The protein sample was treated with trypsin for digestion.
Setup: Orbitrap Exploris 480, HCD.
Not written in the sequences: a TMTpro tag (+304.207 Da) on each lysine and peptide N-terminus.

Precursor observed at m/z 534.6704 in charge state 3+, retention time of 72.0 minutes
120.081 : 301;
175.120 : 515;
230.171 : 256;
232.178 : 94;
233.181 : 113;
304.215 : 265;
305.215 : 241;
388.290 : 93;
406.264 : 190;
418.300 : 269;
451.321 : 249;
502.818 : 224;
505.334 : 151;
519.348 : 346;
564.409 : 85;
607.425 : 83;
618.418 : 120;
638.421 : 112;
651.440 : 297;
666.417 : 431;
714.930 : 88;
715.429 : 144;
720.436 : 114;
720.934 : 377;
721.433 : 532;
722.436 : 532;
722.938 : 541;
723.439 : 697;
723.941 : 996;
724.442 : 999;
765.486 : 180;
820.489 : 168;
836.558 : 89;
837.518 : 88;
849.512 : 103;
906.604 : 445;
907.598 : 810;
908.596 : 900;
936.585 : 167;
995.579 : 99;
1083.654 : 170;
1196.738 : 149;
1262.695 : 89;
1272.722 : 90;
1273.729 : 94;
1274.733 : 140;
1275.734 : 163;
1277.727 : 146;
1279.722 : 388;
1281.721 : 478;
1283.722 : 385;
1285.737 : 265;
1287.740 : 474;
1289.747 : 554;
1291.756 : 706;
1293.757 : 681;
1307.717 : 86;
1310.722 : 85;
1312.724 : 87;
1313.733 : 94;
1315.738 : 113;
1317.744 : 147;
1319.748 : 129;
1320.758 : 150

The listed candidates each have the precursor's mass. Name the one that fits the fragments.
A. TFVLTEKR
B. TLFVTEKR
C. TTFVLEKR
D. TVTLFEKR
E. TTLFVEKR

The answer is B. Count of matched b and y ions: 8 for A, 12 for B, 6 for C, 7 for D and 6 for E.

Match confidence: 99%
What each peak is:
ion	m/z
y1	175.120
y2	607.425
y2++	304.215
y4	837.518
y5	936.585
y6	1083.654
y7	1196.738
b1	406.264
b2	519.348
b3	666.417
b4	765.486
b6	995.579
y4-NH3	820.489
a3	638.421
immonium F	120.081
tag ion	305.215